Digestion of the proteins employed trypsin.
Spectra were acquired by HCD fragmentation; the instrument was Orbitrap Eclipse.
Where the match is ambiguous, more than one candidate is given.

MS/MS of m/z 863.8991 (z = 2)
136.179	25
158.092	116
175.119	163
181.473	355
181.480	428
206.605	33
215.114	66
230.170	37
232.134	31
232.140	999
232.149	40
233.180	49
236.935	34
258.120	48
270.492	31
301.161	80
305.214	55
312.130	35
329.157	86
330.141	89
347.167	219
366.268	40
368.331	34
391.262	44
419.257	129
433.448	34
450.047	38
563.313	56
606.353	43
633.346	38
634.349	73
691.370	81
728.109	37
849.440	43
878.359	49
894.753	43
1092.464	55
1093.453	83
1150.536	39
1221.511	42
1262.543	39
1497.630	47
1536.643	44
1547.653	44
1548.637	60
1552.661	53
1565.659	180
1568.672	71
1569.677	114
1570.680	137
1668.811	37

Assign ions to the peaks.
  158.092 y1-NH3+
  175.119 y1+
  215.114 y2-NH3+
  232.140 y2+
  305.214 intact tag
  329.157 y3-H2O+
  330.141 y3-NH3+
  347.167 y3+
  391.262 a1+
  419.257 b1+
  563.313 b3+
  606.353 a4+
  634.349 b4+
  691.370 b5+
  849.440 b7+
  878.359 y10+
  1093.453 y13+
  1221.511 y15+

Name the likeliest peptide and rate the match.
[+304.2071]-NSGAGASGGSGSGEN[+0.9840]GR, probability 0.99

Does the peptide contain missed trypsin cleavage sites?
Zero.

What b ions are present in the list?
b1, b3, b4, b5 and b7.